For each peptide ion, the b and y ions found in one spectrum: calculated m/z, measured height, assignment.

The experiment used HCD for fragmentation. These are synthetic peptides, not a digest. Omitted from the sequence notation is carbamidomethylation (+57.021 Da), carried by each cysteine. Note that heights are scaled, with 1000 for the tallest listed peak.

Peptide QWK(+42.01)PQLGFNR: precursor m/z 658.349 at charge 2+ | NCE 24
(289.16,20) y2+,(315.15,90) b2+,(416.23,140) y7++,(436.23,20) y3+,(485.25,190) b3+,(493.25,140) y4+,(501.28,110) y8++,(594.32,20) y9++,
(606.34,60) y5+,(734.39,20) y6+,(831.45,1000) y7+,(1001.55,140) y8+

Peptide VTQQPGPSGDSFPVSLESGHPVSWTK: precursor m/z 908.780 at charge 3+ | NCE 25
(147.11,20) y1+,(201.12,40) b2+,(329.18,120) b3+,(457.24,320) b4+,(521.27,20) y4+,(554.29,20) b5+,(611.31,20) b6+,(664.34,20) y12++,
(717.39,80) y6+,(762.40,40) y14++,(879.45,20) y16++,(965.47,20) y18++,(998.51,40) y9+,(1057.51,80) y20++,(1086.02,60) y21++,(1127.55,40) y10+,
(1134.55,1000) y22++,(1198.58,20) y23++,(1327.66,20) y12+,(1523.79,40) y14+

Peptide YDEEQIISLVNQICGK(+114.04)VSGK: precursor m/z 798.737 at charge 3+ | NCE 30
(147.11,40) y1+,(204.13,150) y2+,(279.10,530) b2+,(291.17,450) y3+,(390.23,200) y4+,(408.14,290) b3+,(425.22,90) y7++,(481.76,50) y8++,
(537.18,190) b4+,(545.79,30) y9++,(602.81,210) y10++,(632.37,50) y5+,(652.34,130) y11++,(665.24,280) b5+,(689.39,360) y6+,(708.89,100) y12++,
(752.40,340) y13++,(778.33,290) b6+,(808.94,400) y14++,(849.42,1000) y7+,(865.49,200) y15++,(891.41,120) b7+,(929.51,130) y16++,(962.51,460) y8+,
(978.44,80) b8+,(994.04,60) y17++,(1058.56,70) y18++,(1090.57,150) y9+,(1091.53,110) b9+,(1116.07,50) y19++,(1190.59,40) b10+,(1204.61,440) y10+,
(1303.68,140) y11+,(1416.76,40) y12+,(1432.70,20) b12+,(1503.79,110) y13+,(1616.88,30) y14+

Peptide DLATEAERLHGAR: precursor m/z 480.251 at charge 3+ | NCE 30
(175.12,30) y1+,(229.12,170) b2+,(300.16,30) b3+,(303.18,10) y3+,(355.21,30) y6++,(419.74,20) y7++,(455.25,100) y8++,(519.78,130) y9++,
(570.30,440) y10++,(605.82,1000) y11++

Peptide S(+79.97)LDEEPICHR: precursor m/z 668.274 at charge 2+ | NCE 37
(175.12,170) y1+,(281.09,20) b2+,(312.18,90) y2+,(341.68,130) y5++,(396.12,20) b3+,(472.21,180) y3+,(528.23,40) y8++,(585.29,70) y4+,
(682.35,1000) y5+,(811.39,210) y6+,(940.43,210) y7+,(1055.46,130) y8+

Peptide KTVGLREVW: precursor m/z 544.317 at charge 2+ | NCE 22
(205.10,200) y1+,(230.15,120) b2+,(304.17,40) y2+,(329.22,50) b3+,(442.27,560) b8++,(480.27,30) y8++,(499.32,20) b5+,(589.31,50) y4+,
(702.39,30) y5+,(759.41,330) y6+,(784.47,50) b7+,(858.48,620) y7+,(883.54,150) b8+,(959.53,1000) y8+

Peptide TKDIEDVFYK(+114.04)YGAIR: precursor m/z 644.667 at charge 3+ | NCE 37
(175.12,220) y1+,(230.15,110) b2+,(288.20,40) y2+,(345.18,110) b3+,(359.24,60) y3+,(411.24,50) y6++,(416.26,490) y4+,(458.26,40) b4+,
(492.77,50) y7++,(579.32,1000) y5+,(587.30,50) b5+,(702.33,140) b6+,(801.40,130) b7+,(821.46,490) y6+,(948.47,70) b8+,(984.53,410) y7+,
(1111.53,30) b9+,(1131.59,290) y8+,(1230.66,40) y9+,(1345.69,50) y10+,(1474.73,50) y11+

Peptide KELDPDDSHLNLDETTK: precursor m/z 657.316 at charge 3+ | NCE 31
(147.11,150) y1+,(248.16,80) y2+,(258.14,70) b2+,(349.21,90) y3+,(371.23,40) b3+,(478.25,120) y4+,(486.26,180) b4+,(519.23,120) b9++,
(535.78,90) y9++,(575.77,50) b10++,(579.29,230) y10++,(593.28,60) y5+,(632.79,50) b11++,(636.81,120) y11++,(689.34,20) b12++,(694.32,40) y12++,
(698.34,40) b6+,(706.36,70) y6+,(742.85,1000) y13++,(746.85,70) b13++,(800.36,220) y14++,(811.37,50) b14++,(813.36,120) b7+,(820.40,310) y7+,
(856.90,220) y15++,(861.89,30) b15++,(900.39,120) b8+,(912.42,90) b16++,(921.42,170) y16++,(933.49,240) y8+,(1037.45,50) b9+,(1070.55,50) y9+,
(1157.58,50) y10+,(1484.69,20) y13+

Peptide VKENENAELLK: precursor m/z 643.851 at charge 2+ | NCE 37
(147.11,1000) y1+,(228.17,418) b2+,(260.20,673) y2+,(357.21,306) b3+,(357.67,20) b6++,(373.28,490) y3+,(393.19,31) b7++,(457.71,20) b8++,
(471.26,31) b4+,(502.32,316) y4+,(573.36,265) y5+,(594.32,521) y10++,(600.30,92) b5+,(687.40,286) y6+,(714.34,51) b6+,(785.38,122) b7+,
(914.42,245) b8+,(930.49,428) y8+,(1027.51,133) b9+,(1059.53,806) y9+,(1140.59,20) b10+,(1187.63,51) y10+

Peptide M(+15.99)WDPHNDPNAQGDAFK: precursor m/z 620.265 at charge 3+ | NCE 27
(147.11,70) y1+,(294.18,50) y2+,(333.17,20) y6++,(334.12,270) b2+,(342.13,30) b5++,(365.22,110) y3+,(368.68,20) y7++,(399.16,30) b6++,
(449.15,340) b3+,(456.67,230) b7++,(474.23,310) y9++,(480.25,20) y4+,(505.20,20) b8++,(531.75,10) y10++,(537.27,260) y5+,(546.20,10) b4+,
(562.22,130) b9++,(597.74,60) b10++,(657.30,230) y12++,(661.76,30) b11++,(665.33,190) y6+,(683.26,20) b5+,(705.82,1000) y13++,(736.36,200) y7+,
(747.79,20) b13++,(763.34,140) y14++,(783.31,10) b14++,(797.30,20) b6+,(850.41,70) y8+,(856.38,90) y15++,(912.33,100) b7+,(947.46,300) y9+,
(1062.49,50) y10+,(1123.43,20) b9+,(1176.53,60) y11+,(1194.46,10) b10+